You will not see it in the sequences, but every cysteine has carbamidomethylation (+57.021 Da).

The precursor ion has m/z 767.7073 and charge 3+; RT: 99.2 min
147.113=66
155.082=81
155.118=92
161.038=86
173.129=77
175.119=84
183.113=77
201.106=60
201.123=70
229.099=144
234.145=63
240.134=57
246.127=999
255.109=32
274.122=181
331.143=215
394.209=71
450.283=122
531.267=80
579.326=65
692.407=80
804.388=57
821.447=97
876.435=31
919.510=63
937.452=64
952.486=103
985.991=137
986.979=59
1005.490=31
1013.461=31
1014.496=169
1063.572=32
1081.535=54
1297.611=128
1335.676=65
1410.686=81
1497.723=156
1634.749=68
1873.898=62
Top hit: CLGPPAAHSLSEEMELEFRK
Estimated probability: 99%
PTMs: only the fixed ones
Elemental formula: C99H157N27O32S2
Error: +3.1 ppm
Protein: Prolyl 3-hydroxylase 1 (P3H1, Q32P28)
Location: 123-142
Species: Homo sapiens
Peak labels: {"147.11": "y1", "155.08": "internal GP", "173.13": "internal SL-CO", "183.11": "internal SL-H2O", "201.12": "internal SL", "240.13": "internal PAA", "246.13": "a2", "274.12": "b2", "331.14": "b3", "450.28": "y3", "579.33": "y4", "692.41": "y5", "804.39": "b8", "821.45": "y6", "937.45": "y16++", "952.49": "y7", "985.99": "y17++", "1005.49": "y18-H2O++", "1014.50": "y18++", "1081.54": "y8", "1297.61": "y10", "1410.69": "y11", "1497.72": "y12", "1873.90": "y16"}

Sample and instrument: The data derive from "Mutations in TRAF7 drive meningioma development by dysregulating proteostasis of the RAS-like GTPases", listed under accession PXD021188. The sample was obtained from Homo sapiens. Sample details: material: primary meningeal cells; extract: tryptic digest, total proteome. Digestion of the proteins employed trypsin. Acquired on Q Exactive HF.